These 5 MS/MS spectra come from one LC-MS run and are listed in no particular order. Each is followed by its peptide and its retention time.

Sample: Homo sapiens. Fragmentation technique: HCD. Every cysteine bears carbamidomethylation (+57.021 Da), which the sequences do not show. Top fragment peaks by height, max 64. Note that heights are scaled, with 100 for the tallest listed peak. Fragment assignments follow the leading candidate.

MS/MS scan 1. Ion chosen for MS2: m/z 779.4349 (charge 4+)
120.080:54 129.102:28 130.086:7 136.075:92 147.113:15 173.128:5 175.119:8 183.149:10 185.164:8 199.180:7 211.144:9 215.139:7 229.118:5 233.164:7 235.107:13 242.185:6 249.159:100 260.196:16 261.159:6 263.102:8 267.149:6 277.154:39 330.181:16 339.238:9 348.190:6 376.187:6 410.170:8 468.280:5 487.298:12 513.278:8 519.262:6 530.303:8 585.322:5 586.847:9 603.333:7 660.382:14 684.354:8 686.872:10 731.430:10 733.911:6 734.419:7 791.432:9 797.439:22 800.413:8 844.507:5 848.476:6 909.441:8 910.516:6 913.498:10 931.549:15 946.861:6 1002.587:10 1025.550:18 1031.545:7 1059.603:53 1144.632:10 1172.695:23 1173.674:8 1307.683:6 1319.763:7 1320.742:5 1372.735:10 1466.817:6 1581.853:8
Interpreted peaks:
147.113  y1
260.196  y2
603.333  y5
731.430  y6
844.507  y7
931.549  y8
1002.587  y9
1059.603  y10
530.303  y10 2+
1172.695  y11
586.847  y11 2+
1319.763  y12
660.382  y12 2+
1466.817  y13
733.911  y13 2+
1581.853  y14
791.432  y14 2+
946.861  y25 3+
277.154  b2
1307.683  b11
129.102  y1-H2O
130.086  y1-NH3
242.185  y2-H2O
585.322  y5-H2O
249.159  a2
183.149  internal-LP-CO
211.144  internal-LP
229.118  internal-ID
233.164  internal-LF-CO
235.107  internal-FS
261.159  internal-LF
263.102  internal-DF
330.181  internal-LFS-H2O
339.238  internal-PIK
348.190  internal-LFS
376.187  internal-IDF
410.170  internal-DFF
468.280  internal-PIKE
684.354  internal-PIKESE
120.080  F immonium
136.075  Y immonium
734.419  y13 2+ 13C
Proposed sequence: YLFSLPIKESEIIDFFLGASLKDEVLK
Probability correct: 99%
Could also be: none close
RT: 77.0 min

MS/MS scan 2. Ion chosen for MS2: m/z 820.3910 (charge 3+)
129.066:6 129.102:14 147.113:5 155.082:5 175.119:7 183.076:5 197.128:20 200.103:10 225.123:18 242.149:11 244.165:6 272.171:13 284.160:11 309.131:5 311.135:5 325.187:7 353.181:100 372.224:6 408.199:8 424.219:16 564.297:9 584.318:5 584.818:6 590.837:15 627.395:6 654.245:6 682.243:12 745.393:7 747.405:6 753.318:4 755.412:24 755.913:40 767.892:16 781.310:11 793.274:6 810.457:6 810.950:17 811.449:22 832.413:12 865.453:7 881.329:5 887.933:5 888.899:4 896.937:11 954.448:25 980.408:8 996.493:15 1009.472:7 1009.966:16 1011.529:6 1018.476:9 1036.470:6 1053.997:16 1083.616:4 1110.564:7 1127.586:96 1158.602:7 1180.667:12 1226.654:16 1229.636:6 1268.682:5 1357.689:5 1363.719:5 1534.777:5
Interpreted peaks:
745.393  y6
1127.586  y9
564.297  y9 2+
1226.654  y10
1363.719  y11
1534.777  y14
767.892  y14 2+
832.413  y15 2+
896.937  y16 2+
954.448  y17 2+
1018.476  y18 2+
1053.997  y19 2+
225.123  b2
353.181  b3
424.219  b4
1110.564  y9-NH3
887.933  y16-H2O 2+
1009.472  y18-H2O 2+
1009.966  y18-NH3 2+
197.128  a2
325.187  a3
200.103  internal-QA
242.149  internal-LQ
309.131  internal-GGGH
Proposed sequence: (-17.03)-QLQAQDEEGGGHVPERPKQEML
Probability correct: 99%
Could also be: none close
RT: 33.0 min

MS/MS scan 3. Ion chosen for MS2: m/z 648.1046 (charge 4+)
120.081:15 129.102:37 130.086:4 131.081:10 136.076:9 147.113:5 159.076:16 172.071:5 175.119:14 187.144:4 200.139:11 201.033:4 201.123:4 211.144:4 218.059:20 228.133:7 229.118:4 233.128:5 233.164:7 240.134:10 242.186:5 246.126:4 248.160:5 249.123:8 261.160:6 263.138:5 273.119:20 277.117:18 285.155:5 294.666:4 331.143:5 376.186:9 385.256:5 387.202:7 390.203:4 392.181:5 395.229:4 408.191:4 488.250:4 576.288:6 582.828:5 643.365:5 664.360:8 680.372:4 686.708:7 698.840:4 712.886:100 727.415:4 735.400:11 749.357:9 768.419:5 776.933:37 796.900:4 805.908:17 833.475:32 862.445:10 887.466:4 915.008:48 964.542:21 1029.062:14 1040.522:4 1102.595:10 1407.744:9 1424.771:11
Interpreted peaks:
175.119  y1
385.256  y3
582.828  y9 2+
664.360  y10 2+
1424.771  y11
712.886  y11 2+
776.933  y12 2+
833.475  y13 2+
915.008  y14 2+
964.542  y15 2+
643.365  y15 3+
1029.062  y16 2+
1102.595  y17 2+
735.400  y17 3+
159.076  b2
273.119  b3
887.466  y7-NH3
768.419  y12-NH3 2+
131.081  a2
172.071  internal-GN
200.139  internal-NL-CO
201.123  internal-EV-CO
211.144  internal-PI
228.133  internal-NL
229.118  internal-EV
233.164  internal-LF-CO
242.186  internal-LK
249.123  internal-FE-CO
261.160  internal-LF
263.138  internal-VY
277.117  internal-FE
285.155  internal-GNL
376.186  internal-FEV
390.203  internal-LFE
392.181  internal-EVY
408.191  internal-PYF
120.081  F immonium
136.076  Y immonium
Proposed sequence: TGNLFEVYLKPYFLEAYRPIR
Probability correct: 99%
Could also be: none close
RT: 74.8 min

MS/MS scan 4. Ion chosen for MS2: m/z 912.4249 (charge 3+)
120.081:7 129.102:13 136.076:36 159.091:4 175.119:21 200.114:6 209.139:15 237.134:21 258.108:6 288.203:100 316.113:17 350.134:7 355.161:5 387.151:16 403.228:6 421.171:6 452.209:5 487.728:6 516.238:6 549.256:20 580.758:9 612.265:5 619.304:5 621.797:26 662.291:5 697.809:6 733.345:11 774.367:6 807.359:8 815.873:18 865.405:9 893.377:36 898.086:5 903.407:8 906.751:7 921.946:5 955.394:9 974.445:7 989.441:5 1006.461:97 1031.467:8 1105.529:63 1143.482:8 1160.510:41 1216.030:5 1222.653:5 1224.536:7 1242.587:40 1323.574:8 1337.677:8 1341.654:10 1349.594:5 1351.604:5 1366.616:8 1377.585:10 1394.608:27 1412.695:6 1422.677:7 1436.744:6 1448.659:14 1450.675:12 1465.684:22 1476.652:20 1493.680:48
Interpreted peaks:
175.119  y1
288.203  y2
403.228  y3
619.304  y5
733.345  y6
893.377  y7
1006.461  y8
1105.529  y9
1242.587  y10
621.797  y10 2+
1341.654  y11
1412.695  y12
200.114  b1
549.256  b3
774.367  b5
903.407  b6
452.209  b6 2+
974.445  b7
487.728  b7 2+
1031.467  b8
516.238  b8 2+
1160.510  b9
580.758  b9 2+
1323.574  b10
662.291  b10 2+
1394.608  b11
697.809  b11 2+
1493.680  b12
815.873  b13 2+
865.405  b14 2+
921.946  b15 2+
1224.536  b20 2+
989.441  y8-NH3
1143.482  b9-NH3
1377.585  b11-NH3
1476.652  b12-NH3
807.359  b13-NH3 2+
1216.030  b20-NH3 2+
1366.616  a11
1465.684  a12
906.751  precursor-NH3 3+
209.139  internal-VH-CO
237.134  internal-VH
258.108  internal-QE
350.134  internal-GEY
355.161  internal-PQE
387.151  internal-EAGE
421.171  internal-AGEY
612.265  internal-PQEAGE
136.076  Y immonium
159.091  W immonium
Proposed sequence: (+43.01)-RYWPQEAGEYAVHVLCNSEDIR
Probability correct: 99%
Could also be: none close
RT: 72.5 min

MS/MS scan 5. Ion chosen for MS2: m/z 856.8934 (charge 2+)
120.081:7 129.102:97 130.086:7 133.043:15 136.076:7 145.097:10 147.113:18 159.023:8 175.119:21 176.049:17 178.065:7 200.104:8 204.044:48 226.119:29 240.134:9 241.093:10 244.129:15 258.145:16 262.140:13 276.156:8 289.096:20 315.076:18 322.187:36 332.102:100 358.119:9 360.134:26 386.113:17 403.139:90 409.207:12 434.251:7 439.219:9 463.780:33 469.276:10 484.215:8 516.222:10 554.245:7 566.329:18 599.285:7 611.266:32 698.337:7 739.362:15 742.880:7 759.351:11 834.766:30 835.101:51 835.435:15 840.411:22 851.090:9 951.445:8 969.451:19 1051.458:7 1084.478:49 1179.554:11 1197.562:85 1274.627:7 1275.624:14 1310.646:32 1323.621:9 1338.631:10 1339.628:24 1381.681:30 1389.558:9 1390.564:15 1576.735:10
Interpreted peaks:
147.113  y1
276.156  y2
439.219  y3
554.245  y4
611.266  y5
739.362  y6
840.411  y7
969.451  y8
1084.478  y9
1197.562  y10
599.285  y10 2+
1310.646  y11
1381.681  y12
204.044  b1
332.102  b2
403.139  b3
516.222  b4
129.102  y1-H2O
130.086  y1-NH3
258.145  y2-H2O
951.445  y8-H2O
1179.554  y10-H2O
315.076  b2-NH3
386.113  b3-NH3
176.049  a1
200.104  internal-QA
133.043  C(cam) immonium
136.076  Y immonium
Proposed sequence: (+43.01)-CQAILDETKGDYEK
Probability correct: 99%
Could also be: none close
RT: 37.3 min